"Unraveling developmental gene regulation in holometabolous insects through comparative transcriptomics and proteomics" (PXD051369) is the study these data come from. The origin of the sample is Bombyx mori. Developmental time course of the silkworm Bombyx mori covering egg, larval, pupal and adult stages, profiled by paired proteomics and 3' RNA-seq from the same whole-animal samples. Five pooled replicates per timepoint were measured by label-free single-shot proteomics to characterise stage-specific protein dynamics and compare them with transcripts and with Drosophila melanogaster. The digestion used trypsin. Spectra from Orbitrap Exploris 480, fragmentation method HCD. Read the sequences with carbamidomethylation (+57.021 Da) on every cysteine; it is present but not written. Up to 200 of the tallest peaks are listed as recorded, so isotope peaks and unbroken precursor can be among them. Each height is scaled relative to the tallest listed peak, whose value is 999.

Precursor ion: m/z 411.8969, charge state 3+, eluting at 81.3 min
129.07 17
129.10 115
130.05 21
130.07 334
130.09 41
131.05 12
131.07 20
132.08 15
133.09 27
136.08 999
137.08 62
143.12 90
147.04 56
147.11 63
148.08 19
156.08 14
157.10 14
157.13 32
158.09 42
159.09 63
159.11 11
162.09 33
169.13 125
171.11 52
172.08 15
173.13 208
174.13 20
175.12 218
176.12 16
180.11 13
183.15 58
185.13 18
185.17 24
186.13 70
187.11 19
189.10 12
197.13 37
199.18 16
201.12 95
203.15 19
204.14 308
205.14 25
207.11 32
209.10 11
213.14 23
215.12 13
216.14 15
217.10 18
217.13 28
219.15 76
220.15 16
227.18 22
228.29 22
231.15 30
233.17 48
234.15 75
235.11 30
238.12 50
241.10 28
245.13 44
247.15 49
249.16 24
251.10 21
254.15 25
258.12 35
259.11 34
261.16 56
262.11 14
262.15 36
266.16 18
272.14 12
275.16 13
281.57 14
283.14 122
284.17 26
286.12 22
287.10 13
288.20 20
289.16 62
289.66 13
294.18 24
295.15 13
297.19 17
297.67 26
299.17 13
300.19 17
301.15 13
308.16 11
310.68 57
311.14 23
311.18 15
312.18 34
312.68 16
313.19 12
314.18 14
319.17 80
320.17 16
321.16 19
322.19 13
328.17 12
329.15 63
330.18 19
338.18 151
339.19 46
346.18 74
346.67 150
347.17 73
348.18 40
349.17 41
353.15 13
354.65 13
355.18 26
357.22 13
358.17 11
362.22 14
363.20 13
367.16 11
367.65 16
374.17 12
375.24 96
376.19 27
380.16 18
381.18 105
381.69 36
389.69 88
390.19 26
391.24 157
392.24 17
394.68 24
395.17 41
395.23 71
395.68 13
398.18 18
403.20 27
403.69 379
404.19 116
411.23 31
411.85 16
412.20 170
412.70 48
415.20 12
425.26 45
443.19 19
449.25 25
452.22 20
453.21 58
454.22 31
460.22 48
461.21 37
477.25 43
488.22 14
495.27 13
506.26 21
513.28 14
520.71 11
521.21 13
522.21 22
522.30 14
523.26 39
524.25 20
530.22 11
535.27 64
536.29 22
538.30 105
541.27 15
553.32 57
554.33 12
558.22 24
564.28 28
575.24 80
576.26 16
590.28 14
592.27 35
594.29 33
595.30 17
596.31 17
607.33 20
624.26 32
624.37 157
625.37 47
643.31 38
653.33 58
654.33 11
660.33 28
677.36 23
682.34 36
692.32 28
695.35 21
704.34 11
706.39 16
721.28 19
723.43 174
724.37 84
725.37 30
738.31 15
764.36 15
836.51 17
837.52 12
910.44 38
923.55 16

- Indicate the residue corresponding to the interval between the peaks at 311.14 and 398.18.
  A gap of 87.04 fits serine (S), residue mass 87.03.

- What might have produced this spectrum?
  YFSIVAQLHR (prob. 99%)

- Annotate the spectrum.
  136.08 imm Y | 137.08 imm Y 13C | 158.09 y1-17 | 175.12 y1 | 176.12 y1 13C | 213.14 y3^2+ | 283.14 a2 | 295.15 y2-17 | 299.17 internal-VAQ | 300.19 internal-SIV | 311.14 b2 | 312.18 y2 | 313.19 internal-AQL | 362.22 y6^2+ | 380.16 b3-18 | 398.18 b3 | 425.26 y3 | 536.29 y4-17 | 553.32 y4 | 607.33 y5-17 | 624.37 y5 | 625.37 y5 13C | 706.39 y6-17 | 723.43 y6 | 836.51 y7 | 837.52 y7 13C | 923.55 y8

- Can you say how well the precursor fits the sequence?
  The expected m/z is 411.8961, making the error +1.8 ppm.

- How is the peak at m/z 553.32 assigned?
  Identity of m/z 553.32: y4 - the last 4 residues (QLHR), charge 1+.

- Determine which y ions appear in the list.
  y1, y2, y3, y4, y5, y6, y7 and y8.